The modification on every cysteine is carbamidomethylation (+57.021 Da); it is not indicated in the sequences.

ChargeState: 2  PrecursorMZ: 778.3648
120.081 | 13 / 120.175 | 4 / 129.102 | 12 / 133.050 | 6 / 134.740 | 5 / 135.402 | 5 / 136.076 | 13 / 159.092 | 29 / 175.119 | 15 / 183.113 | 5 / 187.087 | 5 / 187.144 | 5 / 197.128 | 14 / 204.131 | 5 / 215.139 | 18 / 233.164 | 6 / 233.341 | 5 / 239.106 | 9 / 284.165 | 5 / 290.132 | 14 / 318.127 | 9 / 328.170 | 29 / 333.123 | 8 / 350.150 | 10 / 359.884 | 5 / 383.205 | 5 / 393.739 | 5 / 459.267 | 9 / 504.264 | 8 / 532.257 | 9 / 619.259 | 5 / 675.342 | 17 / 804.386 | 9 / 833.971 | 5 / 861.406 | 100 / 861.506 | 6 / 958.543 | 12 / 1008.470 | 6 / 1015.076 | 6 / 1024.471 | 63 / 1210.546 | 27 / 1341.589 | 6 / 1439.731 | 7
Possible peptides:
  LTMW(ox)FGESEANVR (very strong)
Modifications: oxidation on W4
Precursor mass error: +0.9 ppm
Backbone bonds with an ion: 8 of 12
From protein: Transitional endoplasmic reticulum ATPase (VCP, P55072)
Residues: 548-560
Species: Homo sapiens
Peptide ends: one end was not made by the enzyme
What each peak is:
m/z 120.08: imm(F)
m/z 159.09: imm(W)
m/z 175.12: y1
m/z 187.14: a2
m/z 197.13: b2-H2O
m/z 215.14: b2
m/z 328.17: b3-H2O
m/z 350.15: int(W(ox)F)
m/z 459.27: y4
m/z 675.34: y6
m/z 804.39: y7
m/z 861.41: y8
m/z 1008.47: y9
m/z 1210.55: y10
m/z 1341.59: y11

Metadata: Organism: Homo sapiens. Conditions of this sample: strain: SMS-CTR; material: rhabdomyosarcoma cell line; genotype: HRAS Q61K mutant; extract: multiplexed kinase inhibitor bead enrichment. The peptides come from proteins digested with trypsin. Instrument: Q Exactive HF (fragmentation by HCD).